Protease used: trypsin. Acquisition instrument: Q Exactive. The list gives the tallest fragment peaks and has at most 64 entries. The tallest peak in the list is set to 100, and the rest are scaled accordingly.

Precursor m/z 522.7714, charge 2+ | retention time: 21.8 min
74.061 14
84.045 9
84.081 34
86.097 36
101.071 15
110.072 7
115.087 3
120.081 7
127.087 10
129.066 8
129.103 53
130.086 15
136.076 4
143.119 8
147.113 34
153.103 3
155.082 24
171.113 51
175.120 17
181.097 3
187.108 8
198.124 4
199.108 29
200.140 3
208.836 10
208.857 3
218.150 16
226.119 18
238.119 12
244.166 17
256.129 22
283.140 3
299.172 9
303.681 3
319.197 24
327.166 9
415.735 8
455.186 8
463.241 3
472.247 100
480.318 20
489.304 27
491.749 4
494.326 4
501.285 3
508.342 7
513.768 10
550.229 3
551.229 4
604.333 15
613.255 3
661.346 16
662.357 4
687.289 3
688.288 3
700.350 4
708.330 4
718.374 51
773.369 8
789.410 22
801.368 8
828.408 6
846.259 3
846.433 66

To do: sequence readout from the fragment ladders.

The precursor sits at m/z 522.7714 with charge 2+, so the neutral mass is 1043.528 Da.

The y ions, taken from the C-terminus, build up from water plus a proton (19.018):
y1 147.113: +128.095 = K
y2 218.150: +71.037 = A
y3 319.197: +101.047 = T
y5 489.304: +170.107 = a gap, perhaps A + V, or G + L/I
y6 604.333: +115.029 = D
y7 661.346: +57.013 = G
y8 718.374: +57.028 = G
y9 789.410: +71.036 = A
y10 846.433: +57.023 = G
Intact peptide (MH+) less the final y ion: 198.10 = a gap, perhaps P + T

In the b series, reading runs from the N-terminus and begins at a proton (1.007):
b2 199.108: +198.101 = a gap, perhaps P + T
b3 256.129: +57.021 = G
b4 327.166: +71.037 = A
b 613.255: +286.089 = a stretch that the mass alone does not identify

Given the precursor mass, the b ion at 613.255 and the y ion at 489.304 break bonds that are 57.02 apart: G
Given the precursor mass, the b ion at 613.255 and the y ion at 319.197 break bonds that are 113.09 apart: L/I

What the steps support is [gap 198.101]GAGGDGLTAK; they leave the rest open. Any L could be I.

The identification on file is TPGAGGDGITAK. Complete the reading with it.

198.101 = TP (calculated 198.100)
The whole peptide comes to 1043.525 Da, against 1043.528 measured.

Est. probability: 99%
Ions assigned: 147.113: y1, 218.150: y2, 319.197: y3, 489.304: y5, 604.333: y6, 661.346: y7, 718.374: y8, 789.410: y9, 846.433: y10, 472.247: y11++, 199.108: b2, 256.129: b3, 327.166: b4, 613.255: b8, 129.103: y1-H2O, 130.086: y1-NH3, 200.140: y2-H2O, 463.241: y11-H2O++, 181.097: b2-H2O, 238.119: b3-H2O, 708.330: b9-H2O, 74.061: a1, 171.113: a2, 299.172: a4, 513.768: parent-H2O++, 101.071: int GA-CO, 127.087: int PG-CO, 129.066: int GA, 155.082: int PG, 226.119: int PGA, 283.140: int PGAG, 455.186: int PGAGGD, 84.081: K-NH3 immonium, 86.097: L/I immonium